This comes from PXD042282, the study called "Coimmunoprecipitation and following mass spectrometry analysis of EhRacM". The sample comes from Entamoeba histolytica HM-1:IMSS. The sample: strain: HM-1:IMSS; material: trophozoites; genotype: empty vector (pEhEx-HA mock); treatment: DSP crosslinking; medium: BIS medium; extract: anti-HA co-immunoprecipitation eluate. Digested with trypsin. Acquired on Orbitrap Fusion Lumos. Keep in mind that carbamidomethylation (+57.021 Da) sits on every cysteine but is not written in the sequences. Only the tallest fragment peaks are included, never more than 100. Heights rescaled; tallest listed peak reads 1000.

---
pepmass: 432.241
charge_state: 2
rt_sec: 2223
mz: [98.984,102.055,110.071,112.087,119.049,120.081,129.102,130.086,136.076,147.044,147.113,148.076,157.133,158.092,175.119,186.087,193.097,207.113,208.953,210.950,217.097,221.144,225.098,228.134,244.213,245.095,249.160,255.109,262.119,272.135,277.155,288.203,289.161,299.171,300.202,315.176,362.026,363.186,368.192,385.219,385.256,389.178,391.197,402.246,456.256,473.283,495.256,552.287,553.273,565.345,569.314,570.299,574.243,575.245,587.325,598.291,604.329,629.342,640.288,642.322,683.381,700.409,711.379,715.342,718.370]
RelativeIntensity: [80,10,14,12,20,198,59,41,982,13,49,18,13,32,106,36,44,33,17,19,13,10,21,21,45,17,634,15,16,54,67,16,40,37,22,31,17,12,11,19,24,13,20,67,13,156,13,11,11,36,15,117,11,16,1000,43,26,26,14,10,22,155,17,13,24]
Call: YINALNR - confident
Modifications: none | Theoretical neutral mass: 862.4661 Da | Explained intensity: 75% | Cleavages seen: 6 of 6 | Species: Entamoeba histolytica | Neutral mass: 862.467 Da | Order not fixed by the main ion series: none
Fragment annotation: R-NH3 immonium (112.087) | Y immonium (136.076) | y1-NH3 (158.092) | y1 (175.119) | internal NA (186.087) | internal IN (228.134) | a2 (249.160) | y2-NH3 (272.135) | b2 (277.155) | y2 (289.161) | internal INA (299.171) | y3-NH3 (385.219) | b3 (391.197) | y3 (402.246) | y4-NH3 (456.256) | y4 (473.283) | y5-NH3 (570.299) | y5 (587.325) | y6-NH3 (683.381) | y6 (700.409)